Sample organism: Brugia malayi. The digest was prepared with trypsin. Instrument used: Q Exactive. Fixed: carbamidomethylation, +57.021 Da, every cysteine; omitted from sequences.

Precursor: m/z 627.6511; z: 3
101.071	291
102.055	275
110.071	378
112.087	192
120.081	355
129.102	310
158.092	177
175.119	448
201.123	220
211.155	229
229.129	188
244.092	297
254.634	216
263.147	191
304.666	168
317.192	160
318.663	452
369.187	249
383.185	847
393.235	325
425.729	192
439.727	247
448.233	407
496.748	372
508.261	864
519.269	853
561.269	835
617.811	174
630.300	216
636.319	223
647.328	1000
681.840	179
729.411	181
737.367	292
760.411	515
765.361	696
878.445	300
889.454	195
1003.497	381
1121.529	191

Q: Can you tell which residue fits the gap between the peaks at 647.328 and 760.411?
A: The gap comes to 113.083. The residue that fits is leucine or isoleucine (L/I), residue mass 113.084.

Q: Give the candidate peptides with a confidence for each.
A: RVHDQEINELQAMAAR
Confidence in the match: very strong, 99%

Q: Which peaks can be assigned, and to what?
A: 647.33 = y6, 508.26 = b4, 519.27 = y5, 383.19 = b6^2, 561.27 = b9^2, 765.36 = b6, 760.41 = y7, 318.66 = b5^2, 175.12 = y1, 448.23 = y4, 1003.50 = y9, 110.07 = imm H, 496.75 = b8^2, 120.08 = b2-17^2, 393.24 = b3, 878.45 = b7, 244.09 = internal-DQ, 737.37 = a6, 101.07 = imm Q, 102.06 = imm E, 439.73 = b7^2, 636.32 = b5, 630.30 = y6-17, 254.63 = b4^2, 889.45 = y8, 112.09 = imm R-17, 1121.53 = b9, 229.13 = y2-17, 681.84 = b11^2, 158.09 = y1-17, 617.81 = b10^2, 317.19 = y3

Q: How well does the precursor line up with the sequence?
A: Using the theoretical m/z of 627.6514, one obtains an error of -0.4 ppm.

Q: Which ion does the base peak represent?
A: m/z 647.328 is identified as y6, representing the last 6 residues (QAMAAR), charge 1+.

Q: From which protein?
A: Uncharacterized protein (Bm12386, A0A4E9F1V6), residues 971 to 986.

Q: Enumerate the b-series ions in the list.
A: b3, b4, b5, b6, b7, b8, b9, b10 and b11.